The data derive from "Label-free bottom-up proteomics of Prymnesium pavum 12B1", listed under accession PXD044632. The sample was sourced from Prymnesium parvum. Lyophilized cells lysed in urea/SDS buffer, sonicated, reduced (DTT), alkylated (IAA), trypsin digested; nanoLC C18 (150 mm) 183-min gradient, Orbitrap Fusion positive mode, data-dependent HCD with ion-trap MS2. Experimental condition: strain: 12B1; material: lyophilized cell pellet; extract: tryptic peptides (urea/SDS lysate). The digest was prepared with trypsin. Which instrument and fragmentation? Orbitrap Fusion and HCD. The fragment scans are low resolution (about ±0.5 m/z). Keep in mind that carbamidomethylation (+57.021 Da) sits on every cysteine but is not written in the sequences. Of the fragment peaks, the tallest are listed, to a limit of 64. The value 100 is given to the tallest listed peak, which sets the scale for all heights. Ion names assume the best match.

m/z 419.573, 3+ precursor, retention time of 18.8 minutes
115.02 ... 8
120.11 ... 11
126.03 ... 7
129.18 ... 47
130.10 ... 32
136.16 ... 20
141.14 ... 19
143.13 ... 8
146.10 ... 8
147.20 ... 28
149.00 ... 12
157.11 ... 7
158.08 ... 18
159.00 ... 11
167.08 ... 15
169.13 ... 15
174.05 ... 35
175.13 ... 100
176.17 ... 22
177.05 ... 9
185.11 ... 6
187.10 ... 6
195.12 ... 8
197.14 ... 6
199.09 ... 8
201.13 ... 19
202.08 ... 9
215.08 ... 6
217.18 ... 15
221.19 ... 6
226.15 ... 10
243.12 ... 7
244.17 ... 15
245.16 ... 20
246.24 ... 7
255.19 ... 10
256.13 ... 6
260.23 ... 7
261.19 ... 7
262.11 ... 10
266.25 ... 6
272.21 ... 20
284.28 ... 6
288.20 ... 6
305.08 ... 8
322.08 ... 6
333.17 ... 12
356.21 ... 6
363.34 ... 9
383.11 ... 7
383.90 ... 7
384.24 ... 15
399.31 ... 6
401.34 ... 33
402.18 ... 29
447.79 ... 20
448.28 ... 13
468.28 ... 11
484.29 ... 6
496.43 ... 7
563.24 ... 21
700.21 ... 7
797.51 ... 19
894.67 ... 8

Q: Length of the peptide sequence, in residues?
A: 13 residues in total.

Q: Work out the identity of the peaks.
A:
ion	m/z
y1	175.13
y2	272.21
y8	797.51
y8 2+	399.31
y9	894.67
y9 2+	447.79
y10 2+	496.43
b2	169.13
b3	266.25
b4	363.34
y1-H2O	157.11
y1-NH3	158.08
y2-NH3	255.19
a2	141.14

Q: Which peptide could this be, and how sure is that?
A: PAPPPPSAAAKPR [0.99]

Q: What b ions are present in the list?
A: b2, b3 and b4.

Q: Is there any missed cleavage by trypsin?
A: None were missed.

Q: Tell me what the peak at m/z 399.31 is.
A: The ion observed at m/z 399.31 is y8 2+. It represents the last 8 residues (PSAAAKPR), charge 2+.

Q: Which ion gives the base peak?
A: The signal at m/z 175.13 is annotated y1: the last residue (R), charge 1+.